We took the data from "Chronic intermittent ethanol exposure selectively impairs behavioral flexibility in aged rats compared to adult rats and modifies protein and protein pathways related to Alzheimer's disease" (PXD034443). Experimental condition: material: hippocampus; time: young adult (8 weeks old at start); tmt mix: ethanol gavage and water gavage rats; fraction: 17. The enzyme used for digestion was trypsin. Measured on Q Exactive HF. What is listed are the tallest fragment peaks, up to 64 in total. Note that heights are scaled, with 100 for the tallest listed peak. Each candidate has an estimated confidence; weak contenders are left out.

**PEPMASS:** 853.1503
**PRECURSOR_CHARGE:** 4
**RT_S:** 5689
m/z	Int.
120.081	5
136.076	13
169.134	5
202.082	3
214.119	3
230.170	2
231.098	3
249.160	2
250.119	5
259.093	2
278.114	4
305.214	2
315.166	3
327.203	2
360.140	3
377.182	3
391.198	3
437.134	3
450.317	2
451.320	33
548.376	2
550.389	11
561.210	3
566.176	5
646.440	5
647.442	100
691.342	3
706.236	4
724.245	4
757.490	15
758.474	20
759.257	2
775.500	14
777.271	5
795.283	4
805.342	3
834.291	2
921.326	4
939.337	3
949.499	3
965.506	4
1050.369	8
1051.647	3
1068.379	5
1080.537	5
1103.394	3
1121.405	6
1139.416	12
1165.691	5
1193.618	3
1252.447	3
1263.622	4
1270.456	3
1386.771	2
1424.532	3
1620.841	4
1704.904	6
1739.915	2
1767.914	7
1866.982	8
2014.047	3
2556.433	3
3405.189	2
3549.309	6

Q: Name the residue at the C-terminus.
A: It is lysine (K).

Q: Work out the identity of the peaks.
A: 451.320: y1 +K(tmtpro), 550.389: y2 +V, 647.442: y3 +P, 775.500: y4 +Q, 1051.647: y6 +YI, 1165.691: y7 +N, 437.134: b4, 566.176: b5 +E, 724.245: b7 +GT, 795.283: b8 +A, 939.337: b10 +GS, 1068.379: b11 +E, 1139.416: b12 +A, 1270.456: b13 +M, 757.490: y4-H2O, 758.474: y4-NH3, 706.236: b7-H2O, 777.271: b8-H2O, 834.291: b9-H2O, 921.326: b10-H2O, 1050.369: b11-H2O, 1121.405: b12-H2O, 1252.447: b13-H2O, 1424.532: b15-H2O, 202.082: internal SN, 214.119: internal VN, 231.098: internal TE, 250.119: internal NY-CO, 259.093: internal EE, 278.114: internal NY, 315.166: internal SNL, 327.203: internal NLV, 360.140: internal TEE, 377.182: internal VNY, 391.198: internal NYI, 136.076: imm. Y, 305.214: whole tag

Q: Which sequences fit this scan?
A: {"SSM(ox)DEGTAGSEAMATEEMSNLVNYIQPVK(tmtpro)": "firm"}

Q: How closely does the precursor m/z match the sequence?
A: The m/z calculates to 853.1497, so the error is +0.7 ppm.